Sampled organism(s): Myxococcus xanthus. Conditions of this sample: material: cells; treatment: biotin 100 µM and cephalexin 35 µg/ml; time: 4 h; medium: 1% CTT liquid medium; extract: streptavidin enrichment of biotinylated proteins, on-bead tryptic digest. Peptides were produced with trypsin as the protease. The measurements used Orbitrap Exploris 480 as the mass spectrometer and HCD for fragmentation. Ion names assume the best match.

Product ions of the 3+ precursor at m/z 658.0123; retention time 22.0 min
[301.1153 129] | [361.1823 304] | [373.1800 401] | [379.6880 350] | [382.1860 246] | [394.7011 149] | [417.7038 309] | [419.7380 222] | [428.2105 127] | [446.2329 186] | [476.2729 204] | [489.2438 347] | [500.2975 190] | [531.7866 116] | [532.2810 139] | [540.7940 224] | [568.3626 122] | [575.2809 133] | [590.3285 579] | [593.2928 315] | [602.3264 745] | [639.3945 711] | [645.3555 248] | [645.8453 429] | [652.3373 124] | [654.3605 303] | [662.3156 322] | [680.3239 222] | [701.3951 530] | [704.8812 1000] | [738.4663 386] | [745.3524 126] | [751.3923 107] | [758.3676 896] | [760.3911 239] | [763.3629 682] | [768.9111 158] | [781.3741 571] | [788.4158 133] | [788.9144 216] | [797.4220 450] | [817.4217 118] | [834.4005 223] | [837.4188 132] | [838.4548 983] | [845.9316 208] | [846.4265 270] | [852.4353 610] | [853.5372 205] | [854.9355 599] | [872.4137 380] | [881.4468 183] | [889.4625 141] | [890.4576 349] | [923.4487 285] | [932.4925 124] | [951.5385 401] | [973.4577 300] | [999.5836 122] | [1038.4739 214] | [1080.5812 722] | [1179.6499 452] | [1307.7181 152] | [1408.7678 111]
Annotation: {"532.2810": "y5", "758.3676": "y7 +PE", "379.6880": "y7++", "872.4137": "y8 +N", "973.4577": "y9 +T", "568.3626": "b6", "639.3945": "b7 +A", "738.4663": "b8 +V", "999.5836": "b10 +NF", "500.2975": "b10++", "652.3373": "precursor-NH3+++"}
Rank 1: RLLAGGAVNFTNPEDAQAK (90%)
Modified residues: none
Elemental formula: C85H138N26O28
Calculated mass: 1971.0174 Da
Share of listed intensity explained: 18%
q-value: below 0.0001
Protein match: NifU family protein (MXAN_6021, Q1CZL7)
Residues: 23-41
Taxon: Myxococcus xanthus
Order taken from the database: R1-G6, N9-F10, P13-E14, D15-K19
Apparently also in the isolation window: KSETFSTAADGQTQVEIHVLQGER, charge 4, m/z 658.58; its peaks: y3 361.1823, y4 489.2438, b5 593.2928, y5 602.3264, b6 680.3239, y6 701.3951, b7 781.3741, y7 838.4548, b9 923.4487, y8 951.5385, b10 1038.4739, y9 1080.5812, y10 1179.6499, y11 1307.7181, y12 1408.7678